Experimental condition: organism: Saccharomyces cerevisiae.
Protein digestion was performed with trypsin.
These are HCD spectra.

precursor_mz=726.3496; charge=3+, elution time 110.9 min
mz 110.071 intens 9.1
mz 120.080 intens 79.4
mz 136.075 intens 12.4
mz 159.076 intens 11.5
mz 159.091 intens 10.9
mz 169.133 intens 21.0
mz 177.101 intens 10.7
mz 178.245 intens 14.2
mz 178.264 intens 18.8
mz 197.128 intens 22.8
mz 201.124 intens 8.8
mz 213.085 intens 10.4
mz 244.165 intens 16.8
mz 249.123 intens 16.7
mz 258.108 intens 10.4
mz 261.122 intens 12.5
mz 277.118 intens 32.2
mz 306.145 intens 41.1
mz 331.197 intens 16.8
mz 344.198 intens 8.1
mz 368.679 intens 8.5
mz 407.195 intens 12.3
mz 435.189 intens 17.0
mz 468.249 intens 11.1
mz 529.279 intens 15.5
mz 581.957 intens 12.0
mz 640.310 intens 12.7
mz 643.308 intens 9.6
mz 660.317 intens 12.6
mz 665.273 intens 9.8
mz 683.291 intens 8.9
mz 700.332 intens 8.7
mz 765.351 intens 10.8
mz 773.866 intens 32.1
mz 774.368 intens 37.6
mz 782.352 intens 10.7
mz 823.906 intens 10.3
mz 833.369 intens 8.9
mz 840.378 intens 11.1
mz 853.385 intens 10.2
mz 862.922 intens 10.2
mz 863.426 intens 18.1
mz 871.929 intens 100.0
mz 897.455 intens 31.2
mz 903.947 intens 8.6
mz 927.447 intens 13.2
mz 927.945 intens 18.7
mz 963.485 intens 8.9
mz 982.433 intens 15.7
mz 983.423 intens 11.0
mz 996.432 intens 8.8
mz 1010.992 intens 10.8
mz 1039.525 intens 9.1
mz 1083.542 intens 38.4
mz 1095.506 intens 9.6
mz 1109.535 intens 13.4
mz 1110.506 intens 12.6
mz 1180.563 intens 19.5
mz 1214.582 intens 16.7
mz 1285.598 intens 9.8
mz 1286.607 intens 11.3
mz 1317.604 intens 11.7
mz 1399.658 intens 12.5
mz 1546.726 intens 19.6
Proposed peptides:
  TGFEPVFNAMWNALMHSPK | 99%
Chemical formula: C100H145N25O26S2 | Theoretical neutral mass: 2176.0234 Da | Explained intensity: 68% | Bond coverage: 12 of 18 | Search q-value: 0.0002 | Observed mass: 2176.027 Da | Order not shown by the fragments: T1-G2, P5-V6, N12-M15, P18-K19
What each peak is:
| m/z | ion |
|---|---|
| 871.929 | y15^2 |
| 120.080 | immonium F |
| 306.145 | b3 |
| 1083.542 | y9 |
| 774.368 | y13^2 iso1 |
| 277.118 | FE internal |
| 773.866 | y13^2 |
| 897.455 | y8 |
| 197.128 | PV internal |
| 169.133 | PV-28 internal |
| 1546.726 | y13 |
| 927.945 | y16-17^2 |
| 863.426 | y15-17^2 |
| 435.189 | b4 |
| 331.197 | y3 |
| 244.165 | y2 |
| 1214.582 | y10 |
| 249.123 | FE-28 internal |
| 529.279 | PVFNA internal |
| 927.447 | y16-18^2 |
| 660.317 | PVFNAM internal |
| 1399.658 | y12 |
| 159.076 | b2 |
| 1286.607 | y11 iso1 |
| 468.249 | y4 |
| 159.091 | immonium W |
| 765.351 | y13-17^2 |
| 862.922 | y15-18^2 |
| 1285.598 | y11 |
| 643.308 | y11^2 |
| 110.071 | immonium H |
| 700.332 | y12^2 |
| 344.198 | PVF internal |